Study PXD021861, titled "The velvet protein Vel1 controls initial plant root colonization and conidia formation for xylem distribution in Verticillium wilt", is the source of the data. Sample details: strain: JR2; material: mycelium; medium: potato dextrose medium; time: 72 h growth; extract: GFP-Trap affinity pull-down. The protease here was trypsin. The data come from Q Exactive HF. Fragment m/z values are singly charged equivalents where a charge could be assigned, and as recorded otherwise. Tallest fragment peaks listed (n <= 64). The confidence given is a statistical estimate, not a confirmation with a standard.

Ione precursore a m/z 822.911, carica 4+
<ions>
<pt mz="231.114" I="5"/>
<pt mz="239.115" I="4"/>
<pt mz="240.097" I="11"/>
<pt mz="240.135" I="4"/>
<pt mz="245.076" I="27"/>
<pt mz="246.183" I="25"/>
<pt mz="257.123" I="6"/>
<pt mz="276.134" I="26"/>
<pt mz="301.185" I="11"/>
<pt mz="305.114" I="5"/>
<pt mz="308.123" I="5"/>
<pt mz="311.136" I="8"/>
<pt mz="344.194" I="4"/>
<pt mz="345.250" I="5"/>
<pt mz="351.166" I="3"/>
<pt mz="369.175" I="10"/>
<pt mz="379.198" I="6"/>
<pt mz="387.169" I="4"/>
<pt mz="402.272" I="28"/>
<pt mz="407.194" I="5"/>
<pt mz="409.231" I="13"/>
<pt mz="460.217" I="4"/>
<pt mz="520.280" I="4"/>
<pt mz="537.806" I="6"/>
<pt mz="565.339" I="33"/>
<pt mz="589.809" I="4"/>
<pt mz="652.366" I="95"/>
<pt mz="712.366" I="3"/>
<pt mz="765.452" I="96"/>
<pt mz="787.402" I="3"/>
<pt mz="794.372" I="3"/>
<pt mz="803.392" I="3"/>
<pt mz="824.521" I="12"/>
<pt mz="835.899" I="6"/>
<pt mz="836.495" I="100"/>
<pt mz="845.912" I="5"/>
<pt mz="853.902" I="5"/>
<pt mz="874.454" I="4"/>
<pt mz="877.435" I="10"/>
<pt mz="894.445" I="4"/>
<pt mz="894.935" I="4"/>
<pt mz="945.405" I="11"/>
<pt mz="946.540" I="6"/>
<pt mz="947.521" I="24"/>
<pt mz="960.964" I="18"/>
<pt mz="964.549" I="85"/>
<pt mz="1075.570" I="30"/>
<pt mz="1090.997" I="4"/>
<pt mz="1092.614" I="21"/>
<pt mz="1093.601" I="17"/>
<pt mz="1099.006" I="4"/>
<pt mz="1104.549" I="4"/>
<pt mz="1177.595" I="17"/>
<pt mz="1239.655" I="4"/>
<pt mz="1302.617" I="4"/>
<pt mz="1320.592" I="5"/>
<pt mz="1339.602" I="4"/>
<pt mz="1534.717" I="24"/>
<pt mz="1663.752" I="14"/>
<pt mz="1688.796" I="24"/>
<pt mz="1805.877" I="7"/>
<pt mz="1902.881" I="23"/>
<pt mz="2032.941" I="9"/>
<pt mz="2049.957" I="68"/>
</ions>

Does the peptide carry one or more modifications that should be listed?
No reportable modification.

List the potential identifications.
EEKPVFFVFHGGSGSTVDEFQQAISYGVVK
Chance of being right: 0.99
Alternatives: nothing close

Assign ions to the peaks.
245.076: int DE
246.183: y2
257.123: int QQ
276.134: int FQ
308.123: int SYG
344.194: int PVF
345.250: y3
369.175: b3-H2O
402.272: y4
407.194: int SYGV
537.806: y10-H2O^2
565.339: y5
652.366: y6
712.366: b6-H2O
765.452: y7
794.372: b15-H2O^2
803.392: b15^2
836.495: y8
853.902: b16^2
877.435: b7
894.445: b17-H2O^2
894.935: b17-NH3^2
946.540: y9-H2O
947.521: y9-NH3
960.964: b18^2
964.549: y9
1075.570: y10-NH3
1092.614: y10
1099.006: b20^2
1239.655: y11
1688.796: b16-H2O
1805.877: b17
1902.881: b18-H2O
2032.941: b19-NH3
2049.957: b19